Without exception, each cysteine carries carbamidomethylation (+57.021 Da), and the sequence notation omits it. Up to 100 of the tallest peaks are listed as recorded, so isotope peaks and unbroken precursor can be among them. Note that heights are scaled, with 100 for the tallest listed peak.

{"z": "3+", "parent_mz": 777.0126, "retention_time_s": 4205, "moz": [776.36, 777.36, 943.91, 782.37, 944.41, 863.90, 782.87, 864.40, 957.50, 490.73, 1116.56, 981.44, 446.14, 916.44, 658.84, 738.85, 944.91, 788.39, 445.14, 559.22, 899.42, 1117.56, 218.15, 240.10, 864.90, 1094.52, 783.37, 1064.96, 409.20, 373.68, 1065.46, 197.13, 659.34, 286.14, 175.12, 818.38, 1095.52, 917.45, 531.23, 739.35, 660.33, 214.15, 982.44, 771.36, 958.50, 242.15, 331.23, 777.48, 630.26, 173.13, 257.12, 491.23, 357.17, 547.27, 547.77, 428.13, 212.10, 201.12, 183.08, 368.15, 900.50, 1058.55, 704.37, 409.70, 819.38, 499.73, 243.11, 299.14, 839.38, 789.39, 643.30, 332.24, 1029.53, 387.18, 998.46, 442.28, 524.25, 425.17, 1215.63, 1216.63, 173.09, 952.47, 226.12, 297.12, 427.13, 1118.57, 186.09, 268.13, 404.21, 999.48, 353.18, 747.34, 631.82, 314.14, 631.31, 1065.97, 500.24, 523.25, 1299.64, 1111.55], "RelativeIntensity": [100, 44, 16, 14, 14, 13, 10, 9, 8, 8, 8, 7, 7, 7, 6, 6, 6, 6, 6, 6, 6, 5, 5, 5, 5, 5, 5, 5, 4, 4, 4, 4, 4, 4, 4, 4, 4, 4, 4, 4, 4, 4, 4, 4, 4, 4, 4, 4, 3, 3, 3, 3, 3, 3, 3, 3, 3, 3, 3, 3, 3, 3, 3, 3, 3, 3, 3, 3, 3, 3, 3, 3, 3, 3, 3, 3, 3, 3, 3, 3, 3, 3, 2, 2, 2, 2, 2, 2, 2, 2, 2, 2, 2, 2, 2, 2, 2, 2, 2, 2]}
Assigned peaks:
175.12: y1
658.84: y11++
738.85: y12++
782.37: y13++
863.90: y14++
943.91: y15++
1064.96: y18++
1299.64: y11-NH3
183.08: b2-H2O
240.10: b3-H2O
297.12: b4-H2O
425.17: b5-H2O
173.09: a2
186.09: internal-AGG
243.11: internal-GGQ
314.14: internal-AGGQ
659.34: y11++ M+1
739.35: y12++ M+1
782.87: y13++ M+1
783.37: y13++ M+2
864.40: y14++ M+1
864.90: y14++ M+2
944.41: y15++ M+1
944.91: y15++ M+2
1065.46: y18++ M+1
1065.97: y18++ M+2
What it could be:
1) EAGGQCYSCPAFQEAENRVR [0.90]
Molecular formula: C95H145N31O34S2
Precursor error: +6.4 ppm
Protein: Uncharacterized LOC115588455 (LOC115588455, A0A671TVD5)
Position in protein: 588-607
Species: Sparus aurata
Measured neutral mass: 2328.016 Da
Residues whose order the peaks leave open: E1-A2, G3-Q5, P10-V19

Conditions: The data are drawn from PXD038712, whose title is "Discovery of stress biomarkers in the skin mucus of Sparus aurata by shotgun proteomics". The sample derives from Sparus aurata. Recorded for this sample: material: skin mucus; treatment: hypoxia. The enzyme used for digestion was trypsin. Note that the instrument was Q Exactive.